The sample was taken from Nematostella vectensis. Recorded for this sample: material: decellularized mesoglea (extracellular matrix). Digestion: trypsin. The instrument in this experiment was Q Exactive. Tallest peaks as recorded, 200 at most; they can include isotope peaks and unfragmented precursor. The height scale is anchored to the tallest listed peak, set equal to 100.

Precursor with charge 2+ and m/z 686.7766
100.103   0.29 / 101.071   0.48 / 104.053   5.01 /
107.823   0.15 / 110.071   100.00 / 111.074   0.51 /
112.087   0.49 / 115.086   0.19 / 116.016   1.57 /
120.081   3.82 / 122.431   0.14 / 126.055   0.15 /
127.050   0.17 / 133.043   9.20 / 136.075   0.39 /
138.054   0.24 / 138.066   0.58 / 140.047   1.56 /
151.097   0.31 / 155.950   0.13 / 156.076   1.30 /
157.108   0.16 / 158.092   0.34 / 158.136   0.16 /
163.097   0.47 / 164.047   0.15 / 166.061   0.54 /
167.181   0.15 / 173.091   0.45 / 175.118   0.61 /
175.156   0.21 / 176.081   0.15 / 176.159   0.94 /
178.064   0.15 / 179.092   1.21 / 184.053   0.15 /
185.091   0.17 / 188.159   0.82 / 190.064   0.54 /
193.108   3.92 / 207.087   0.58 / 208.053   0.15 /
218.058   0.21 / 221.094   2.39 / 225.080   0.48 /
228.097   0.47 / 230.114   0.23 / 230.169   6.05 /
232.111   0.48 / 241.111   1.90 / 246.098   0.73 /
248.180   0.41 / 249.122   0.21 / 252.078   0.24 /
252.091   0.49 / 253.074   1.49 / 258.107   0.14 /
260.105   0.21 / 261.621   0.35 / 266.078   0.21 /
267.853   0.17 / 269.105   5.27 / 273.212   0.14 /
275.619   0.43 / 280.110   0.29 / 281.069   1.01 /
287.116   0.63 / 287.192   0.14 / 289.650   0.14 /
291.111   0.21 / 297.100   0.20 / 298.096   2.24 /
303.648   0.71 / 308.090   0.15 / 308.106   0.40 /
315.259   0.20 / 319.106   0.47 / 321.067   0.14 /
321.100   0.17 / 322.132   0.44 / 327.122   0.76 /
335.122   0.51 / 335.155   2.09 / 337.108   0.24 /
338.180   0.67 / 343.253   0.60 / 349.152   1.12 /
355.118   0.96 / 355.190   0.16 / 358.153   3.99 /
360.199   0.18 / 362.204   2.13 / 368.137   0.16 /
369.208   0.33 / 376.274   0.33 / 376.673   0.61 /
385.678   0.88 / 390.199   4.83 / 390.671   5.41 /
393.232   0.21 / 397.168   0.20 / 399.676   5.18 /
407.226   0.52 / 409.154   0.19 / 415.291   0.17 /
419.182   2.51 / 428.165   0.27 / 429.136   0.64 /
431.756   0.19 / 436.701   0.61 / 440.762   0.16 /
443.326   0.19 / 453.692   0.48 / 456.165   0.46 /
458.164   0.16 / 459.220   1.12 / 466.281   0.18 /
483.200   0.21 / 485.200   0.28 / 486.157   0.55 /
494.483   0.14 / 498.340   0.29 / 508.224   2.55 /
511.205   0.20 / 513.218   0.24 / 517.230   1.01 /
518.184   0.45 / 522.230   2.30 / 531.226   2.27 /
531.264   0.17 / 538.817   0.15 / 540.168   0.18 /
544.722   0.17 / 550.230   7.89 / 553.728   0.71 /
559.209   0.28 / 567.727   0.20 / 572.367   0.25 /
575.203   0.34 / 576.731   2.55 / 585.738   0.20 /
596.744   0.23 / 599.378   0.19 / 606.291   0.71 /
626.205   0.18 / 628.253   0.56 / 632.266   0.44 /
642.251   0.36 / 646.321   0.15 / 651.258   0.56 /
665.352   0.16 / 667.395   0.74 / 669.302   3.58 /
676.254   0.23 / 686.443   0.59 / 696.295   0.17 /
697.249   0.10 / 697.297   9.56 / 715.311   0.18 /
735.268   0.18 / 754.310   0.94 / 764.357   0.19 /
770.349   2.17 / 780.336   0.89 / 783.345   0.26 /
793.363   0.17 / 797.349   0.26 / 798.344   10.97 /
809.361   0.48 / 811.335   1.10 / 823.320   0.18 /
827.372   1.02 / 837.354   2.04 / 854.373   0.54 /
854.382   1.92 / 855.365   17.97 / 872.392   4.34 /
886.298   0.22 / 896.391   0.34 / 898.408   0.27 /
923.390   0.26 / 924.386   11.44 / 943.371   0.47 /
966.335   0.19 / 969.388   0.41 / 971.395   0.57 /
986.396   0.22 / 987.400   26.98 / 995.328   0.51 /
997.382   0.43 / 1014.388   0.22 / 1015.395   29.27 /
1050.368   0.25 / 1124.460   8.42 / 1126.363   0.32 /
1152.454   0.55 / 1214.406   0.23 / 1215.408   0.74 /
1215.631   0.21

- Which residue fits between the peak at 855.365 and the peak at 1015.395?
  That is a gap of 160.030, so it matches cysteine (C) with carbamidomethylation (residue mass 160.031).

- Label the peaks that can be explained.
  221.094: y2, 358.153: y3, 518.184: y4, 575.203: y5, 676.254: y6, 823.320: y7, 390.199: b1, 550.230: b2, 697.297: b3, 798.344: b4, 855.365: b5, 1015.395: b6, 1152.454: b7, 576.731: b7++, 642.251: b8++, 780.336: b4-H2O, 837.354: b5-H2O, 997.382: b6-H2O, 567.727: b7-H2O++, 362.204: a1, 522.230: a2, 669.302: a3, 770.349: a4, 827.372: a5, 987.400: a6, 1124.460: a7, 190.064: int GC(+57.02)-CO, 218.058: int GC(+57.02), 241.111: int HM-CO, 249.122: int FT, 269.105: int HM, 280.110: int C(+57.02)F-CO, 298.096: int C(+57.02)H, 308.106: int C(+57.02)F, 319.106: int TGC(+57.02), 355.118: int GC(+57.02)H, 409.154: int C(+57.02)FT, 429.136: int C(+57.02)HM, 456.165: int TGC(+57.02)H, 486.157: int GC(+57.02)HM, 104.053: imm. M, 110.071: imm. H, 120.081: imm. F, 133.043: imm. C(cam), 230.169: intact tag, 111.074: imm. H 13C

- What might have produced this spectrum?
  (+229.16)-C(+57.02)C(+57.02)FTGC(+57.02)HMA
Reliability: near certain, 99%
Other candidates: nothing close

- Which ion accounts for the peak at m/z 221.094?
  The ion y2 gives the peak at m/z 221.094; it corresponds to the last 2 residues (MA), charge 1+.

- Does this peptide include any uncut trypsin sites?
  No missed sites.